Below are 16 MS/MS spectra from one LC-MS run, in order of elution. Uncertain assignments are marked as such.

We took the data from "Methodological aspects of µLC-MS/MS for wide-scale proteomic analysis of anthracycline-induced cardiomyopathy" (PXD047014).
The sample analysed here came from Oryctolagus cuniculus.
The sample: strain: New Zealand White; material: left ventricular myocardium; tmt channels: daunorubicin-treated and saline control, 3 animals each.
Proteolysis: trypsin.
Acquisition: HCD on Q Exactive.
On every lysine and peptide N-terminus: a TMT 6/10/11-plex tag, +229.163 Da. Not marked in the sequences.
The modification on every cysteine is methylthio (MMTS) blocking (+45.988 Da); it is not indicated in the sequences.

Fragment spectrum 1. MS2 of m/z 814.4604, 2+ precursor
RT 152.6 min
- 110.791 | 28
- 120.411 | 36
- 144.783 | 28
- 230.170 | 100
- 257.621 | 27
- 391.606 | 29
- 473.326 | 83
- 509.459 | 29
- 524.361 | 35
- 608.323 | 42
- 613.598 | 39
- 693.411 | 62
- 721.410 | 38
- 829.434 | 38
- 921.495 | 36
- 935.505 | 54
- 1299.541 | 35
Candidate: GGYTLVN[+0.9840]GYPK (weak, 60%)
Fragment matches:
ion	m/z
cleaved tag	230.17
y2	473.33
b4	608.32
y4	693.41
b5	721.41
b7	935.51

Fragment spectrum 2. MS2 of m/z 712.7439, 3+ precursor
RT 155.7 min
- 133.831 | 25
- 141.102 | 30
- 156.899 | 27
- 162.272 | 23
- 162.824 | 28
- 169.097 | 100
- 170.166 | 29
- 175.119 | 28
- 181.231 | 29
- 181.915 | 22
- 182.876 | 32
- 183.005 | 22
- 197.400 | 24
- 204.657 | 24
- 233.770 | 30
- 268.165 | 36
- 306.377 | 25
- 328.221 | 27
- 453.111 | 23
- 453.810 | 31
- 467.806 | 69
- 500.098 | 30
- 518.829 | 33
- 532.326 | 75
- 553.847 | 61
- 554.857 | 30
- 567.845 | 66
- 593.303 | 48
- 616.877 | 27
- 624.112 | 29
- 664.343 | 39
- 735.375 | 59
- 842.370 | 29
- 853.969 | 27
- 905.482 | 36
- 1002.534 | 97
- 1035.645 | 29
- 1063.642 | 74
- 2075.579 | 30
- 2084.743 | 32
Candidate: VRPLPAAEAPAVAAPAYSR (strong, 90%)
Fragment matches:
ion	m/z
y1	175.12
int PAV	268.17
b7²⁺	467.81
b8²⁺	532.33
b9²⁺	567.85
y5	593.30
y6	664.34
y7	735.38
y9	905.48
y10	1002.53
a8	1035.65
b8	1063.64

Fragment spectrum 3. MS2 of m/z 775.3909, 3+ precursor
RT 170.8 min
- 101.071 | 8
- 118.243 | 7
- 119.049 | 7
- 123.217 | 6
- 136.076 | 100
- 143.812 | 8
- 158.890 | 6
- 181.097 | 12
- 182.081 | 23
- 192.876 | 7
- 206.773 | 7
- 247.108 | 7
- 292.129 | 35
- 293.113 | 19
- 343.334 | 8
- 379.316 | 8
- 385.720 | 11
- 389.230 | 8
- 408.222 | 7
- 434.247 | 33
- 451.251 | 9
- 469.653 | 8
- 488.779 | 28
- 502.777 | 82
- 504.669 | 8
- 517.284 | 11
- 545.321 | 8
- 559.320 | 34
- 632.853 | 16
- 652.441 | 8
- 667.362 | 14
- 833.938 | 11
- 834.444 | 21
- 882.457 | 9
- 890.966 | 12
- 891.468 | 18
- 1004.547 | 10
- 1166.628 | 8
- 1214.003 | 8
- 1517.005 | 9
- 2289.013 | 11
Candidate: RSEAPPHIFSISDNAYQY (strong, 90%)
Fragment matches:
ion	m/z
imm Q	101.07
imm Y	136.08
y1	182.08
y2-H2O	292.13
y2-NH3	293.11
b5²⁺	385.72
b6²⁺	434.25
b7²⁺	502.78
b8²⁺	559.32
b9²⁺	632.85
b10-H2O²⁺	667.36
b13²⁺	833.94
b13²⁺ isotope	834.44
b14²⁺	890.97
b14²⁺ isotope	891.47
b7	1004.55

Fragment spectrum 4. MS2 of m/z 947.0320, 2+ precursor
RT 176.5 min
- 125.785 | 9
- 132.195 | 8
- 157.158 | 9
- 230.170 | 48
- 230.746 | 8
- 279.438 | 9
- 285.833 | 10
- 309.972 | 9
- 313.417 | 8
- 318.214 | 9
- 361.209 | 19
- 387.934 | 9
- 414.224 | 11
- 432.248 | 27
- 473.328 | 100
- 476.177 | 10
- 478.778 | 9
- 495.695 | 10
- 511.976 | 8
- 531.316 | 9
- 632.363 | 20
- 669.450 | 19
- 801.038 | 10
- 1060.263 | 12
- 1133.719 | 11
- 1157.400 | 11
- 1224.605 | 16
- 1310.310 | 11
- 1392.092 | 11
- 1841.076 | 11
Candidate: MAVTVTYGGDPVPK (strong, 90%)
Fragment matches:
ion	m/z
cleaved tag	230.17
b1	361.21
b2	432.25
y2	473.33
b3	531.32
b4	632.36
y4	669.45
b10	1224.61

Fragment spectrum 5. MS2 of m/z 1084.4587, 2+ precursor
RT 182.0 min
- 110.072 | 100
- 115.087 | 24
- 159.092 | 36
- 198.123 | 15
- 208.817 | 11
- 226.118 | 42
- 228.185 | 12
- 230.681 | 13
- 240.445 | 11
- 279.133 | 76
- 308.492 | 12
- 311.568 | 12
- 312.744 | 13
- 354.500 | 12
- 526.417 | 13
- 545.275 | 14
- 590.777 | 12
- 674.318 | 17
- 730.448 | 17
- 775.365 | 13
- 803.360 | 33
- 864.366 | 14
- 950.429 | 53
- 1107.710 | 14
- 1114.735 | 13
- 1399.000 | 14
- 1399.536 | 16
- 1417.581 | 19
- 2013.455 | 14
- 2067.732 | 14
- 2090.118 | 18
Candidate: DAEEEFWCNQHPQPY (strong, 90%)
Fragment matches:
ion	m/z
imm H	110.07
imm W	159.09
int PQ-CO	198.12
int PQ	226.12
y2	279.13
b3	545.28
b4	674.32
a5	775.37
b5	803.36
b6	950.43
b9	1399.54

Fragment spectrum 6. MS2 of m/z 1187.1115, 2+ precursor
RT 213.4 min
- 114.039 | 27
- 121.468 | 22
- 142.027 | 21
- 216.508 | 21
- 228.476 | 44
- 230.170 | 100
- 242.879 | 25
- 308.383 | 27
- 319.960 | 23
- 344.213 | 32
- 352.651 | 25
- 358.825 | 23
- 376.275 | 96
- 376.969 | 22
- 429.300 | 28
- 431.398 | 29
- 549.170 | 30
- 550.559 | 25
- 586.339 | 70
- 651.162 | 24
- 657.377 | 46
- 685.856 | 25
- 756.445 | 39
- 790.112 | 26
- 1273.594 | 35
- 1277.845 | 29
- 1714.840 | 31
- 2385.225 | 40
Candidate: NLEAVETLGSTSTICSDK picked at isotope +1 (strong, 90%)
Fragment matches:
ion	m/z
cleaved tag	230.17
b1	344.21
y1	376.28
a2	429.30
b3	586.34
b4	657.38
b5	756.45
y10	1273.59

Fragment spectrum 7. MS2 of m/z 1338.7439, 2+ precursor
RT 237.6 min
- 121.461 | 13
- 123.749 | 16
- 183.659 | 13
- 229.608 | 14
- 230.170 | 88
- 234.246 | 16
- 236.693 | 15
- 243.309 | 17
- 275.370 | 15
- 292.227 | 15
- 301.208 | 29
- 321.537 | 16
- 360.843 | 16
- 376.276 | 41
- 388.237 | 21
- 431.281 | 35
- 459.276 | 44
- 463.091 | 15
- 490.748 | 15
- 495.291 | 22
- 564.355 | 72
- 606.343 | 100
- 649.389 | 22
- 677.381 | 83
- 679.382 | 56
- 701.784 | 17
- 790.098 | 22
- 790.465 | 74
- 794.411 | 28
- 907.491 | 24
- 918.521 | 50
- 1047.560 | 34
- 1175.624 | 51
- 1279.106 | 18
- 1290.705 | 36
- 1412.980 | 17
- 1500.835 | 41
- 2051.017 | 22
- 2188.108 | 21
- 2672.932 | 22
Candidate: ASAFALQEQPIVNAVIDDSTK picked at isotope +1 (very strong, 99%)
Fragment matches:
ion	m/z
cleaved tag	230.17
b1	301.21
y1	376.28
b2	388.24
a3	431.28
b3	459.28
int PIVNA	495.29
y3	564.36
b4	606.34
a5	649.39
b5	677.38
y4	679.38
b6	790.47
y5	794.41
y6	907.49
b7	918.52
b8	1047.56
b9	1175.62
y10	1290.71
y12	1500.84

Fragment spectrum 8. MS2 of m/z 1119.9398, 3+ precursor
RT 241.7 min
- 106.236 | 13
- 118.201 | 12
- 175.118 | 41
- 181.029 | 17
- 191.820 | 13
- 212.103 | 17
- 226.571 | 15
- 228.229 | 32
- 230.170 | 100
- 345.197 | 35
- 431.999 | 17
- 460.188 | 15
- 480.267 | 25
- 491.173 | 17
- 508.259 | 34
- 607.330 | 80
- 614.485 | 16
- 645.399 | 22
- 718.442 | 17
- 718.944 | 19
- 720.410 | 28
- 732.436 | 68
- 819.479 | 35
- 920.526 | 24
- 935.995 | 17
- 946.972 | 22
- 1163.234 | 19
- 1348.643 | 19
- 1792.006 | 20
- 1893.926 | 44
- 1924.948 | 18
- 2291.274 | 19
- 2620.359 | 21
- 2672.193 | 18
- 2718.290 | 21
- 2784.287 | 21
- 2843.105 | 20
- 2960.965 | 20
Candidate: DYVIVTWKPPNTTTESPVIGYFVDR picked at isotope +2 (moderate, 65%) / DYVIVTWKPPN[+0.9840]TTTESPVIGYFVDR picked at isotope +1 (very weak, 25%)
The extra dalton could be deamidation or an isotope peak.
Fragment matches for the first candidate:
ion	m/z
y1	175.12
int PN	212.10
cleaved tag	230.17
b1	345.20
a2	480.27
b2	508.26
b3	607.33
b4	720.41
b8²⁺	732.44
b5	819.48
b6	920.53
y17²⁺	946.97

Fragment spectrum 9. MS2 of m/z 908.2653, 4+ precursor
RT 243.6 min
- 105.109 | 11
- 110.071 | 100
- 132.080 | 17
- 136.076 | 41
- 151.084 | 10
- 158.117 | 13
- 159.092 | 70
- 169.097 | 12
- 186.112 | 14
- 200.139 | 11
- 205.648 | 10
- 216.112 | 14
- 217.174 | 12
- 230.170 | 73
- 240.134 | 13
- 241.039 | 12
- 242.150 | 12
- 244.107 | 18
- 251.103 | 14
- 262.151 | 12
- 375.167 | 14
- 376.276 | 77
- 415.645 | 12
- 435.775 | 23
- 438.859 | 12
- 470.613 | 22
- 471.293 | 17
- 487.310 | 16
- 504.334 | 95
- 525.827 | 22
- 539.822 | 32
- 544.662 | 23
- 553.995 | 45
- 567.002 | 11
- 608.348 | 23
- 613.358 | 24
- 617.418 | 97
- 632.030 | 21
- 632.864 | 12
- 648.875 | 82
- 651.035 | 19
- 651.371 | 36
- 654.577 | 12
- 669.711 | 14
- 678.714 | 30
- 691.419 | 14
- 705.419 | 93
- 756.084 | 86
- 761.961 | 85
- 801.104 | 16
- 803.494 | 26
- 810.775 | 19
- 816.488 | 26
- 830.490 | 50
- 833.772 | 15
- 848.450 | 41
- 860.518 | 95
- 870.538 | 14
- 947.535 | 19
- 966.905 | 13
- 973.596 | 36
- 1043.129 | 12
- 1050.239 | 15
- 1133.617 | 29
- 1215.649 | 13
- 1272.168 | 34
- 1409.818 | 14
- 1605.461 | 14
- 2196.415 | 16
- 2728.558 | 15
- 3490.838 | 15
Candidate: GKPEAHFALIHYAGTVDYNILGWLQK picked at isotope +1 (very strong, 99%)
Fragment matches:
ion	m/z
imm H	110.07
imm Y	136.08
imm W	159.09
int GW-CO	216.11
cleaved tag	230.17
int LQ	242.15
int GW	244.11
y1	376.28
b4²⁺	435.78
b9³⁺	470.61
b5²⁺	471.29
y6²⁺	487.31
y2	504.33
b6²⁺	539.82
b11³⁺	554.00
b12³⁺	608.35
b7²⁺	613.36
y3	617.42
b13³⁺	632.03
b8²⁺	648.88
b14³⁺	651.04
b14³⁺ isotope	651.37
b9²⁺	705.42
b17³⁺	756.08
b10²⁺	761.96
y4	803.49
b11²⁺	830.49
b19³⁺	848.45
y5	860.52
b4	870.54
b13²⁺	947.54
y6	973.60
b17²⁺	1133.62
b19²⁺	1272.17
b9	1409.82

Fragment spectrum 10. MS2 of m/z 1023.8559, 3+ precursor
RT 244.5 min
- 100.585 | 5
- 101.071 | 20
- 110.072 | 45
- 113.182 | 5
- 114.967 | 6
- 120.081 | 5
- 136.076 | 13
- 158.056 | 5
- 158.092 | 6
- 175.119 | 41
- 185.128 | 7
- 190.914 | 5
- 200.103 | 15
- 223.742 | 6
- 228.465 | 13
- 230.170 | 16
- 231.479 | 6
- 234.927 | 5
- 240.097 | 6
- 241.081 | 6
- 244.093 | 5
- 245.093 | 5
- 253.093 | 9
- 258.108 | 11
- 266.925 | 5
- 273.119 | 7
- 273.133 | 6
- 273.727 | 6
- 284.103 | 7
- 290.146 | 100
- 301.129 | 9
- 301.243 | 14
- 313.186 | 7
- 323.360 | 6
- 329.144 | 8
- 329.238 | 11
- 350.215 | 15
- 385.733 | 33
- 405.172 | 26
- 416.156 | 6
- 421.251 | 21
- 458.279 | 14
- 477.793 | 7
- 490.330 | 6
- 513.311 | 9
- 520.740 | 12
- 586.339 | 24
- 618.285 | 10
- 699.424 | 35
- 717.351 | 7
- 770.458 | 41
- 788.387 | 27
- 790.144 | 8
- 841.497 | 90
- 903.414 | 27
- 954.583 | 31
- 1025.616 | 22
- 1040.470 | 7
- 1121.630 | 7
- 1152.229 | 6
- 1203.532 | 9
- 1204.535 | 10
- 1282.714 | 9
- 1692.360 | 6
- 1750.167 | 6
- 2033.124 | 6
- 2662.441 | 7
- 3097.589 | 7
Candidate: VEQIAAIAQELNELDYHDAVNVN[+0.9840]DR (very strong, 99%)
Fragment matches:
ion	m/z
imm Q	101.07
imm H	110.07
imm Y	136.08
y1-NH3	158.09
y1	175.12
int IA	185.13
int AQ	200.10
cleaved tag	230.17
int EQ-H2O	240.10
int NE	244.09
int HD	253.09
int EQ	258.11
y2-NH3	273.12
y2	290.15
y5-NH3²⁺	301.13
a1	301.24
int QIA	313.19
int AQE	329.14
b1	329.24
y3	405.17
int DYH	416.16
b2	458.28
y9²⁺	520.74
b3	586.34
y5	618.29
b4	699.42
y6	717.35
b5	770.46
y7	788.39
b6	841.50
y8	903.41
b7	954.58
b8	1025.62
y9	1040.47
y10	1203.53
y10 isotope	1204.54
b10	1282.71

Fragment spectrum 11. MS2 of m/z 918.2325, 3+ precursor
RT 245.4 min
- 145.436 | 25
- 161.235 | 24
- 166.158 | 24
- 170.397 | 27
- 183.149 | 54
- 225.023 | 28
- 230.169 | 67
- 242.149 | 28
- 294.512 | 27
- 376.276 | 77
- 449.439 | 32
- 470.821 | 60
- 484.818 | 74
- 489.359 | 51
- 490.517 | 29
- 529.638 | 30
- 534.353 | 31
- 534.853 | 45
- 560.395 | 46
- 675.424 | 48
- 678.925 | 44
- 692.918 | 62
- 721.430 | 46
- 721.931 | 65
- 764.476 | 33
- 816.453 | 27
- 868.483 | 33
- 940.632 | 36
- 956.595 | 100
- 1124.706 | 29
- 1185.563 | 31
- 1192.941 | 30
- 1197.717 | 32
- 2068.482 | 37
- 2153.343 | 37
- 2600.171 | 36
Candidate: KGPNIVGPYGLLQPIADAIK picked at isotope +1 (very strong, 99%)
Fragment matches:
ion	m/z
cleaved tag	230.17
y1	376.28
b5²⁺	484.82
y2	489.36
b6²⁺	534.35
b6²⁺ isotope	534.85
y3	560.40
y4	675.42
b9²⁺	692.92
b10²⁺	721.43
b10²⁺ isotope	721.93
y7	956.60
b7	1124.71

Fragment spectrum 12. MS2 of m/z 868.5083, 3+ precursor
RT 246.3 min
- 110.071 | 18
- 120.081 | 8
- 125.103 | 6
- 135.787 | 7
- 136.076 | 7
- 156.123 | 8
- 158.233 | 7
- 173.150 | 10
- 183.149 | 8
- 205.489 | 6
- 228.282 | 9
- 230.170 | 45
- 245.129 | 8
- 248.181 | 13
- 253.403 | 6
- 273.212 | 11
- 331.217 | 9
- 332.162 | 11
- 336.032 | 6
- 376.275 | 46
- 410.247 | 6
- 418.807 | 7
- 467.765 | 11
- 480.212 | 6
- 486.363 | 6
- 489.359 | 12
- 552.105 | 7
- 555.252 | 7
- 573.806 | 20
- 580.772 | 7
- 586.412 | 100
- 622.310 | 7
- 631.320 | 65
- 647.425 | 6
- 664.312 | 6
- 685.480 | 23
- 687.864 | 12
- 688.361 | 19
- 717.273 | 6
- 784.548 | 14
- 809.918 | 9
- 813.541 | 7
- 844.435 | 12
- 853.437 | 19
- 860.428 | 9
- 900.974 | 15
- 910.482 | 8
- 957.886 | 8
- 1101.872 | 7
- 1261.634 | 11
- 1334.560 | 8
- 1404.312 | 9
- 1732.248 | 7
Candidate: TCPKPDDLPFSIVVPLK picked at isotope +1 (very strong, 99%)
Fragment matches:
ion	m/z
imm F	120.08
cleaved tag	230.17
int PF	245.13
b1	331.22
int PFS	332.16
y1	376.28
b4²⁺	467.77
b2	480.21
y2	489.36
b6²⁺	573.81
y3	586.41
b7-H2O²⁺	622.31
b7²⁺	631.32
y4	685.48
b8²⁺	687.86
b8²⁺ isotope	688.36
y5	784.55
b10²⁺	809.92
b11-H2O²⁺	844.44
b11²⁺	853.44
b12-H2O²⁺	900.97
b7	1261.63

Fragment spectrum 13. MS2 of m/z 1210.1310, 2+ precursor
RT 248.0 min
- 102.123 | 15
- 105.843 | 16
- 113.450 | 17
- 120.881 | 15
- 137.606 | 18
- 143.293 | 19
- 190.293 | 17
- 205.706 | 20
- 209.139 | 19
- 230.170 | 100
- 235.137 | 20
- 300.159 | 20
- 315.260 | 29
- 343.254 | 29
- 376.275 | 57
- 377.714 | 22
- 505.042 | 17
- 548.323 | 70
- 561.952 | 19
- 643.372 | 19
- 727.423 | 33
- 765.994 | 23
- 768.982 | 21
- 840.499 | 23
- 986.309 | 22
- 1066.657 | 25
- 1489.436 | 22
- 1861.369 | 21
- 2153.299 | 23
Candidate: IGPTELLIEMEDWN[+0.9840]GDK (moderate, 70%)
Fragment matches:
ion	m/z
cleaved tag	230.17
a1	315.26
b1	343.25
y1	376.28
y3	548.32
b5	727.42
b6	840.50
b8	1066.66

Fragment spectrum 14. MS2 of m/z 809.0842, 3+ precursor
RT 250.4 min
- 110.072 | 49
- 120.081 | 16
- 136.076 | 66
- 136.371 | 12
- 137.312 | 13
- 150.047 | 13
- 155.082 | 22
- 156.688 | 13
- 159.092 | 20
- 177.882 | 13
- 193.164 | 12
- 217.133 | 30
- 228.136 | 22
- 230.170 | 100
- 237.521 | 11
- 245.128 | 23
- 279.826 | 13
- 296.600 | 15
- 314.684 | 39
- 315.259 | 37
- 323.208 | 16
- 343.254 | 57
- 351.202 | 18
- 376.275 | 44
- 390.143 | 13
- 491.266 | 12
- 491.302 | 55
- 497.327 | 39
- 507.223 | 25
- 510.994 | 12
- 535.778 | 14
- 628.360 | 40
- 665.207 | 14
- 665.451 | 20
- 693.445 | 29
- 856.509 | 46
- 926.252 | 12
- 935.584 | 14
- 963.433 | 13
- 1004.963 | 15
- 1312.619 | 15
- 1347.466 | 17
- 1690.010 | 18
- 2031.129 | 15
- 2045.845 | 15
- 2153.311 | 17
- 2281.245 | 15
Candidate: LPGPVYPFFDVCWHDK picked at isotope +1 (very strong, 99%)
Fragment matches:
ion	m/z
imm H	110.07
imm F	120.08
imm Y	136.08
int PG	155.08
imm W	159.09
int PF-CO	217.13
cleaved tag	230.17
int PF	245.13
y3²⁺	314.68
a1	315.26
b1	343.25
int PGPV	351.20
y1	376.28
y2	491.30
b3	497.33
int PFFD	507.22
y3	628.36
a5	665.45
b5	693.45
b6	856.51
y5	963.43

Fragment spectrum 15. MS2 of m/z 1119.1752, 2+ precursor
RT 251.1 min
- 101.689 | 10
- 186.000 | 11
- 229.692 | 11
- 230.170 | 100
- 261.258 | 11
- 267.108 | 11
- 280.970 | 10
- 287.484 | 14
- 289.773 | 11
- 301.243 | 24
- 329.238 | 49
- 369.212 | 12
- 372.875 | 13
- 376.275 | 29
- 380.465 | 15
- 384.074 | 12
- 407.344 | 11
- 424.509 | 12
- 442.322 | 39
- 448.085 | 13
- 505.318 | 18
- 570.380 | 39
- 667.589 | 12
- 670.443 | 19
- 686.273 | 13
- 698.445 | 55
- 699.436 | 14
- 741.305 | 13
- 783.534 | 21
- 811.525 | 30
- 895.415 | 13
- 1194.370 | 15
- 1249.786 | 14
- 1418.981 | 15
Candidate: VLQQLPSLAYLYLEK picked at isotope +1 (very strong, 99%)
Fragment matches:
ion	m/z
cleaved tag	230.17
a1	301.24
b1	329.24
int PSLA	369.21
y1	376.28
b2	442.32
y2	505.32
b3	570.38
a4	670.44
b4	698.45
a5	783.53
b5	811.53

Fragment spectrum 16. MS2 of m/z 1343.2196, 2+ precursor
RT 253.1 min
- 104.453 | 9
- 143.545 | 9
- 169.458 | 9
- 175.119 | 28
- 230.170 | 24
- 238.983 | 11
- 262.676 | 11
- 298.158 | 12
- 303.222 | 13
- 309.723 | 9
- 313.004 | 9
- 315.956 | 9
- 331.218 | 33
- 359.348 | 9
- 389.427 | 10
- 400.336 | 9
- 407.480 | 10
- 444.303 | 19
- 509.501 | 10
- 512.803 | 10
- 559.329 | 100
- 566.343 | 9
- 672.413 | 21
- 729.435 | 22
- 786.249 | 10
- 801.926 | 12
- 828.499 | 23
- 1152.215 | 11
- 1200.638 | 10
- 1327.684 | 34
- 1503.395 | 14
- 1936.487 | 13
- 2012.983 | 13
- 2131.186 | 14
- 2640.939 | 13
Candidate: TIDIGVITAEDALNYGFSGVMLR picked at isotope +1 (strong, 90%)
Fragment matches:
ion	m/z
y1	175.12
cleaved tag	230.17
a1	303.22
b1	331.22
b2	444.30
b3	559.33
b4	672.41
b5	729.44
b6	828.50
y12	1327.68